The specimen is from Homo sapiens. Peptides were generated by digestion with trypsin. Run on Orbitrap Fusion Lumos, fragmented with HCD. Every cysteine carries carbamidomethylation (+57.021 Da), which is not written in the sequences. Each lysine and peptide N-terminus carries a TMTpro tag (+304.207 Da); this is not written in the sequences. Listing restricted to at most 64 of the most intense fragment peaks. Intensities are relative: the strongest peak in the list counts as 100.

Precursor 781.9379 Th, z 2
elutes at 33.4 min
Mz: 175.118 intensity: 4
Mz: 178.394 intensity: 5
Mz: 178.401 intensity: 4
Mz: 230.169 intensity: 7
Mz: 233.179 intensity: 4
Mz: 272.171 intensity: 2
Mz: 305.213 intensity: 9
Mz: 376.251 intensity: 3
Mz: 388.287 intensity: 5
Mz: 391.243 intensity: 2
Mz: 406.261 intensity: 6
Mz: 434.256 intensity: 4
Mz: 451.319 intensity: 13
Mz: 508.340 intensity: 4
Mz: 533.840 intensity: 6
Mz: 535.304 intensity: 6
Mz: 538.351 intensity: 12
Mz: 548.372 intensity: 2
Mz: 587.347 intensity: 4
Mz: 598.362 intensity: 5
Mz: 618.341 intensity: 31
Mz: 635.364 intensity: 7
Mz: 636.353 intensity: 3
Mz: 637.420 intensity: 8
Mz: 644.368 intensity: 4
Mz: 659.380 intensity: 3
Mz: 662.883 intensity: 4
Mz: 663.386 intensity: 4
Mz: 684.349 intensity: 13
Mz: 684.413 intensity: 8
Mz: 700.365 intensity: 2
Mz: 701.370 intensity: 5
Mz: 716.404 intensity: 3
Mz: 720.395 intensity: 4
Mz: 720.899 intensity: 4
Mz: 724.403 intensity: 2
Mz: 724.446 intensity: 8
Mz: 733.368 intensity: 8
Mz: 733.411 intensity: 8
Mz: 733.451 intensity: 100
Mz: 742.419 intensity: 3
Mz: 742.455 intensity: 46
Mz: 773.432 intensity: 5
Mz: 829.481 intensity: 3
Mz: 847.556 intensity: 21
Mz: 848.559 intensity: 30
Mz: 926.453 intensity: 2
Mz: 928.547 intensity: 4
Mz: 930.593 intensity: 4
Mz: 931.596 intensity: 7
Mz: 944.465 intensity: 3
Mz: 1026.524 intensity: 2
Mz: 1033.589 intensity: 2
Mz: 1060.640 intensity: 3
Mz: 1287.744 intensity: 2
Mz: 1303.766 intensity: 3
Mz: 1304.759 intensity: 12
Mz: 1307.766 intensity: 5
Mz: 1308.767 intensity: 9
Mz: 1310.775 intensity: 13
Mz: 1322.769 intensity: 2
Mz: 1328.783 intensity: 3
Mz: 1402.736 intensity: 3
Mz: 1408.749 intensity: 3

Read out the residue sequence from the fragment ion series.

Since the precursor at m/z 781.9379 has charge 2+, its neutral mass is 1561.861 Da.

y ions: C-terminus first, starting mass water plus a proton (19.018):
y1 451.319: +432.301 = K(+304.21)
y2 538.351: +87.032 = S
y3 637.420: +99.069 = V
y5 847.556: +210.136 = maybe L/I + P; order not shown
What remains between the final y ion and the whole peptide (MH+)? 715.31 = a stretch that the mass alone does not identify

b ions in order from the N-terminus, measured from a proton (1.007):
b1 406.261: +405.254 = T with the terminal +304.21
b2 535.304: +129.043 = E
b 926.453: +391.149 = a stretch that the mass alone does not identify
MH+ - H2O - last b ion: 618.40 = a stretch that the mass alone does not identify

From b 535.304, y 847.556 and the neutral mass: 181.02 = T(+79.97)

Putting the steps together: TET[Phospho][gap 210.136]VSK. This is not a full sequence.

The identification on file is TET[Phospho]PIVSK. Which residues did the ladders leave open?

PI accounts for the 210.136 gap (calc. 210.137).
The peptide's calculated mass is 1561.861 Da.

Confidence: 0.99
Peak assignments:
| m/z | ion |
|---|---|
| 618.341 | b3-H3PO4+ |
| 847.556 | y5+ |
| 451.319 | y1+ |
| 538.351 | y2+ |
| 305.213 | whole tag |
| 637.420 | y3+ |
| 535.304 | b2+ |
| 406.261 | b1+ |
| 930.593 | y6-H3PO4+ |
| 926.453 | b5+ |